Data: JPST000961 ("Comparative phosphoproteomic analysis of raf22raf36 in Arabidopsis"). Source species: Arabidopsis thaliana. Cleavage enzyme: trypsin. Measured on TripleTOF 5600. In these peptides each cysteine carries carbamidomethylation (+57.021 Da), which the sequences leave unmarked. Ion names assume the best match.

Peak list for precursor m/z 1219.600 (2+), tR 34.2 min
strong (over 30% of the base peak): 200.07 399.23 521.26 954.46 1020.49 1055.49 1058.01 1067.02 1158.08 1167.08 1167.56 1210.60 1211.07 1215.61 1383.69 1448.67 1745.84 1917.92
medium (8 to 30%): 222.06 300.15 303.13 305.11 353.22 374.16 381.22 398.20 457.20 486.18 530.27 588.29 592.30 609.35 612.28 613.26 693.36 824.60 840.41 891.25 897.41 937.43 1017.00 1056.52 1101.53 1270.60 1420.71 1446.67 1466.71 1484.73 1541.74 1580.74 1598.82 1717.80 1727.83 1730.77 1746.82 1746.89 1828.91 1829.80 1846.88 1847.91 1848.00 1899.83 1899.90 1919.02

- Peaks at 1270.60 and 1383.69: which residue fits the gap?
  Peak-to-peak difference 113.09; matches leucine or isoleucine (L/I), residue mass 113.08.

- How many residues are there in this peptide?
  23 residues in total.

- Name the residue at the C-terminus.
  Serine, written S.

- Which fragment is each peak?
  300.15 is b(3); 374.16 is ANTS internal; 381.22 is b(4)-18; 399.23 is b(4); 521.26 is y(5); 592.30 is y(6); 609.35 is b(6); 840.41 is y(8); 937.43 is y(10)-17; 954.46 is y(10); 1020.49 is y(19)(2+); 1055.49 is y(11); 1058.01 is b(20)-18(2+); 1067.02 is b(20)(2+); 1101.53 is b(21)-18(2+); 1158.08 is b(22)-18(2+); 1167.08 is b(22)(2+); 1210.60 is precursor-18(2+); 1211.07 is precursor-17(2+); 1270.60 is b(11); 1383.69 is b(12); 1446.67 is y(14); 1466.71 is b(13)-18; 1484.73 is b(13); 1541.74 is b(14); 1598.82 is b(15); 1727.83 is b(16)-18; 1730.77 is y(16); 1745.84 is b(16); 1828.91 is b(17)-18; 1829.80 is y(17); 1846.88 is b(17); 1899.90 is b(18)-18; 1917.92 is b(18)

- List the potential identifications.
  ELGVPIVM[Oxidation]HDYLTGGFTANTSLS [probable]; or ELGVPIVMH[Oxidation]DYLTGGFTANTSLS [outside chance]
The fragments leave the site open.